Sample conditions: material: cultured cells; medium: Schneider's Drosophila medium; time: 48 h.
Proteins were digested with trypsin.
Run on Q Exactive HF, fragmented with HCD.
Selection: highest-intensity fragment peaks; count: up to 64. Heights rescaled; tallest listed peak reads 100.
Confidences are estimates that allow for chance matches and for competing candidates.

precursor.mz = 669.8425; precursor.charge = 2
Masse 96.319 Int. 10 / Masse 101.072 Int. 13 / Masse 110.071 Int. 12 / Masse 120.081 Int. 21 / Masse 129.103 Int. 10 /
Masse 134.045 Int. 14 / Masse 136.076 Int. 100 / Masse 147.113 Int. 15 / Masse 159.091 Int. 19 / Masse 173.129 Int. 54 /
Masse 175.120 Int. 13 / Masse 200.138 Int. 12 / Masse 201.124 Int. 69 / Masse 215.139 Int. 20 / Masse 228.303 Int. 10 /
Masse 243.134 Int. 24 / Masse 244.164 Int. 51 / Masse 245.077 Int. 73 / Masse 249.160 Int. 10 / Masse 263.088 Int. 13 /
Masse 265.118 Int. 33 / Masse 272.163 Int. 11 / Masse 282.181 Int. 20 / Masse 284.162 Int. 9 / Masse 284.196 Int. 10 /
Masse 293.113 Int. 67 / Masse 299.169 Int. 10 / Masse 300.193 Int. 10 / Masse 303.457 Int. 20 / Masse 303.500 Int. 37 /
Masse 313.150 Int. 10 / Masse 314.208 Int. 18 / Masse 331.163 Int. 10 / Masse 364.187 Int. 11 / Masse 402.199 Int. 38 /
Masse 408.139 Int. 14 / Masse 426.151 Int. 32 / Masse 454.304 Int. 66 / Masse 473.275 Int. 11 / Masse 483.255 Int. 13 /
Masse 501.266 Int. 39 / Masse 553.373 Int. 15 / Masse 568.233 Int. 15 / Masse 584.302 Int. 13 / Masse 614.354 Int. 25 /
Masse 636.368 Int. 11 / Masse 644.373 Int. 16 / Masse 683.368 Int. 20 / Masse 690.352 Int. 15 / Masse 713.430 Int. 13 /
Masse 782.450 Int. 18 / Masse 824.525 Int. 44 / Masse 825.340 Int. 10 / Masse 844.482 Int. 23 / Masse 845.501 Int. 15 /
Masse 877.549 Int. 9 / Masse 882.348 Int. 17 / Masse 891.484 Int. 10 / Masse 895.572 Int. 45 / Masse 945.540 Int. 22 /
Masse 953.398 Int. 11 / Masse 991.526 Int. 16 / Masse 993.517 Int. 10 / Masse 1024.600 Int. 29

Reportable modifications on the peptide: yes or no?
Nope.

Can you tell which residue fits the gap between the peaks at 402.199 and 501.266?
The spacing of 99.067 matches valine (V), whose residue mass is 99.068.

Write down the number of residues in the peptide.
The peptide has 12 residues.

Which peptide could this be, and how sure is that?
TTQAVIVSIYED, probability 0.99

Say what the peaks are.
[(134.045, "y(1)"), (263.088, "y(2)"), (426.151, "y(3)"), (331.163, "b(3)"), (402.199, "b(4)"), (501.266, "b(5)"), (614.354, "b(6)"), (713.430, "b(7)"), (245.077, "y(2)-H2O"), (408.139, "y(3)-H2O"), (313.150, "b(3)-H2O"), (483.255, "b(5)-H2O"), (782.450, "b(8)-H2O"), (473.275, "a(5)"), (282.181, "int(IVS-H2O)"), (284.196, "int(AVI)"), (300.193, "int(IVS)"), (364.187, "int(SIY)"), (101.072, "immonium Q"), (136.076, "immonium Y")]